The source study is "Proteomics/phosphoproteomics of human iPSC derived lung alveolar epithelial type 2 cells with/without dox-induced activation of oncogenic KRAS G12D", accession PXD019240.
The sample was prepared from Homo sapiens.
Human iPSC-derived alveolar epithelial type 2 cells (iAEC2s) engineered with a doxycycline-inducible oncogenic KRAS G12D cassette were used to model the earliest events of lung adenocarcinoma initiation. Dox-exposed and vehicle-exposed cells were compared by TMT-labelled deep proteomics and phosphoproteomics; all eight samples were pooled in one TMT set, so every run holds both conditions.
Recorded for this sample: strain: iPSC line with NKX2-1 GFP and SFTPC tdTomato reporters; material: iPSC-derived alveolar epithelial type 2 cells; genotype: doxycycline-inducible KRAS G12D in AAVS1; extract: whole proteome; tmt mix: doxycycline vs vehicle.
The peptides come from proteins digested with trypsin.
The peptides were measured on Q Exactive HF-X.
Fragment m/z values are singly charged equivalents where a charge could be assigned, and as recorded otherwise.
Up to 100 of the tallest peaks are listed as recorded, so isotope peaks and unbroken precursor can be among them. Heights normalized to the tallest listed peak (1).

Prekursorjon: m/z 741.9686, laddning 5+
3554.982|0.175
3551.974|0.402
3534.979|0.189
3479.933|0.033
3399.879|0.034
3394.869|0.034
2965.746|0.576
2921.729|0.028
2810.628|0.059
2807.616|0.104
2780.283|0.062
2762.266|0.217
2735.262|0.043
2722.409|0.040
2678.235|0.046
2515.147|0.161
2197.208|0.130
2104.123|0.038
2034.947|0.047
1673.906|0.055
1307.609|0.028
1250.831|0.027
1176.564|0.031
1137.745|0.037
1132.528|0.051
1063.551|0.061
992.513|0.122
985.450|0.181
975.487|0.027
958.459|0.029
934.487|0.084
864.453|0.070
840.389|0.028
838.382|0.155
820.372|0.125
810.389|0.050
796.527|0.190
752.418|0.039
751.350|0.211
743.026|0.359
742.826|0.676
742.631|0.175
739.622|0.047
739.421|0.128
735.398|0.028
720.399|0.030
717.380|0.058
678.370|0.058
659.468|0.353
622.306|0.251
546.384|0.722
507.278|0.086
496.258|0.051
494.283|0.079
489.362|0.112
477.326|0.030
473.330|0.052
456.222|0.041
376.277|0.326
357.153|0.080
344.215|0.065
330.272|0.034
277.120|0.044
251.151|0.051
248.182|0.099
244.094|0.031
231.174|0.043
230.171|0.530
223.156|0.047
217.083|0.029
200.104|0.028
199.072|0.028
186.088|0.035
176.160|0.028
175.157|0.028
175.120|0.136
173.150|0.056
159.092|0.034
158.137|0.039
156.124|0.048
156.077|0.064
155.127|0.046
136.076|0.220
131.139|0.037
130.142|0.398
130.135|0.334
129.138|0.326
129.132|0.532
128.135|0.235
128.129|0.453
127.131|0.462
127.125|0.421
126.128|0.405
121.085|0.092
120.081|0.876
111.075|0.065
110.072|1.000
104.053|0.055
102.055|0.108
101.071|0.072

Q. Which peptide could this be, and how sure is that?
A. {"[TMT6plex]-NYDESFFEDQVHHRPPASEYTMHLGLK[TMT6plex]": "99%"}

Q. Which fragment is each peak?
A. 110.072 imm. H, 120.081 imm. F, 546.384 y3, 129.132 tag reporter, 230.171 cleaved tag, 127.131 tag reporter, 128.129 tag reporter, 127.125 tag reporter, 126.128 tag reporter, 130.142 tag reporter, 659.468 y4, 130.135 tag reporter, 129.138 tag reporter, 376.277 y1, 622.306 b3, 128.135 tag reporter, 136.076 imm. Y, 2762.266 b21-NH3, 751.350 b4, 796.527 y5, 985.450 b6, 2515.147 b19, 838.382 b5, 820.372 b5-H2O, 489.362 y2, 102.055 imm. E, 121.085 imm. F iso1, 507.278 b2, 101.071 imm. Q, 344.215 b1, 111.075 imm. H iso1, 104.053 imm. M, 251.151 int(HL), 1132.528 b7, 810.389 a5, 223.156 int(HL-CO), 2678.235 b20, 277.120 int(FE), 231.174 cleaved tag iso1, 131.139 tag reporter, 244.094 int(DQ), 217.083 int(ES), 199.072 int(ES-H2O)

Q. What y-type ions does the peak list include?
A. y1, y2, y3, y4 and y5.

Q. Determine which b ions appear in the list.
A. b1, b2, b3, b4, b5, b6, b7, b19 and b20.